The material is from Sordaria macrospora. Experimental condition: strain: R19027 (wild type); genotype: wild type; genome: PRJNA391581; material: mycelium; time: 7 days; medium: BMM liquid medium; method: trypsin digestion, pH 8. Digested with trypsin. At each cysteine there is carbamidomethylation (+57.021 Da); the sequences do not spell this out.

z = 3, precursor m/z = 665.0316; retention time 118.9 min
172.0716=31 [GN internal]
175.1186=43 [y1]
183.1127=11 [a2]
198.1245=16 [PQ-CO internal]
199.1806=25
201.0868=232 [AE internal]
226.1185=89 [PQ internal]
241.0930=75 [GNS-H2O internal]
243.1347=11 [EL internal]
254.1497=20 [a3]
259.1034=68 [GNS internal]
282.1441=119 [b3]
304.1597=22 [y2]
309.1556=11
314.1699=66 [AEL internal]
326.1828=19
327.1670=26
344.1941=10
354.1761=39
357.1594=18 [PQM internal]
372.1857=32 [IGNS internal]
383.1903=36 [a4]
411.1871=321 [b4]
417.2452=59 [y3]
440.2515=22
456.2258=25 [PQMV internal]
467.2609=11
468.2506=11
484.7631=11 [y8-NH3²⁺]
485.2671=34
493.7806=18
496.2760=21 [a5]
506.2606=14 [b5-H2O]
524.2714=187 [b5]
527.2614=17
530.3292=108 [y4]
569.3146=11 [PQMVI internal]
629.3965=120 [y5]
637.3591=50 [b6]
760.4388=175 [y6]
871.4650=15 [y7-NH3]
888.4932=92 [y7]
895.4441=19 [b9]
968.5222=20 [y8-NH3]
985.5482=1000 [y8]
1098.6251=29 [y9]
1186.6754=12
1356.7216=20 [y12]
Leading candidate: [Gln->pyro-Glu]-QVAELIGNSLPQMVILER
Match confidence: near certain
Other candidates: none
Elemental formula: C88H149N23O27S; Calculated mass: 1992.0714 Da; Precursor error: +0.8 ppm; Matched intensity: 93%; Cleavages seen: 13 of 17; Residues whose order the peaks leave open: Q1-A3, G7-S9